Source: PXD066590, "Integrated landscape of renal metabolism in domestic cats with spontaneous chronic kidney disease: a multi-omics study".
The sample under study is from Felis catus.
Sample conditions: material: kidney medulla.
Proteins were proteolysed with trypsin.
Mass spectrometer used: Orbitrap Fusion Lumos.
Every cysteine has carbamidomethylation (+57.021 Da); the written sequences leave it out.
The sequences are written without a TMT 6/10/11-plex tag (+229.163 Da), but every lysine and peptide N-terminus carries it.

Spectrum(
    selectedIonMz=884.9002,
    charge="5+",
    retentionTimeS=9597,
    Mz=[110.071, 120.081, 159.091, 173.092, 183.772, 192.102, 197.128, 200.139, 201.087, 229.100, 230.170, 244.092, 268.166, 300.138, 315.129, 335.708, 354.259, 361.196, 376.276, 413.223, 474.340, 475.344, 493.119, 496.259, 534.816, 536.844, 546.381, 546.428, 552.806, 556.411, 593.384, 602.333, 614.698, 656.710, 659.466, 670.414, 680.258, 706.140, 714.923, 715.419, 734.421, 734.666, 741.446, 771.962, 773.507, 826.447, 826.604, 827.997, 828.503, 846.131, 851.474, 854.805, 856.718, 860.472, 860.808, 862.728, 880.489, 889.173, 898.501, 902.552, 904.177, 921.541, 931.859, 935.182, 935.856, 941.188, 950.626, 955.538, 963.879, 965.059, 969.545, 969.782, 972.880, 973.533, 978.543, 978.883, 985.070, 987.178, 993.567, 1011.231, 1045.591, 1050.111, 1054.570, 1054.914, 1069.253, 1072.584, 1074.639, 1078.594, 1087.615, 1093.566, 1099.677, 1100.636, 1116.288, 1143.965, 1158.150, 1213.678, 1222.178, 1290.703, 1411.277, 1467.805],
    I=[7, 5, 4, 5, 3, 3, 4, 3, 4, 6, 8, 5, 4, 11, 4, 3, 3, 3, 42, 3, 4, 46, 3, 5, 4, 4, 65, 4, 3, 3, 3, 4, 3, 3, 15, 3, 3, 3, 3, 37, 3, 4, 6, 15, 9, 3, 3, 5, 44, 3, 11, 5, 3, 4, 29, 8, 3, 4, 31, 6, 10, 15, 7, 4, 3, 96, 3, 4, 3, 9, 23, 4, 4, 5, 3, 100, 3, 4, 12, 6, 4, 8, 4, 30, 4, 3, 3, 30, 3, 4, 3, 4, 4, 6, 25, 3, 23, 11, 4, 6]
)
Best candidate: LGSDLKLEDILWSGLTDQHIQLPMAITAENLAVK [0.99]
Theoretical neutral mass: 4419.4696 Da; Share of listed intensity explained: 76%; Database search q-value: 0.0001; From protein: Acetyl-CoA acyltransferase 2 (ACAA2, A0ABI7Y556); Position in protein: 138-171; Organism: Felis catus; Observed mass: 4419.465 Da
Assigned peaks:
mz,ion
110.071,imm(H)
159.091,imm(W)
173.092,int. TA
201.087,int. AE
229.100,int. PM
230.170,whole tag
244.092,int. DQ
300.138,int. PMA
315.129,int. AEN
376.276,y1
413.223,int. LPMA
475.344,y2
536.844,b6^2
546.381,y3
593.384,b7^2
602.333,b4
659.466,y4
715.419,b5
771.962,b10^2
773.507,y5
828.503,b11^2
860.472,y22^3
860.808,b19^3
898.501,b20^3
902.552,y6
921.541,b12^2
941.188,b21^3
965.059,b13^2
978.883,b22^3
993.567,b14^2
1011.231,b23^3
1050.111,b15^2
1054.914,b24^3
1074.639,y8
1078.594,b25^3
1100.636,b16^2
1116.288,b26^3
1158.150,b17^2
1222.178,b18^2
1290.703,b19^2
1411.277,b21^2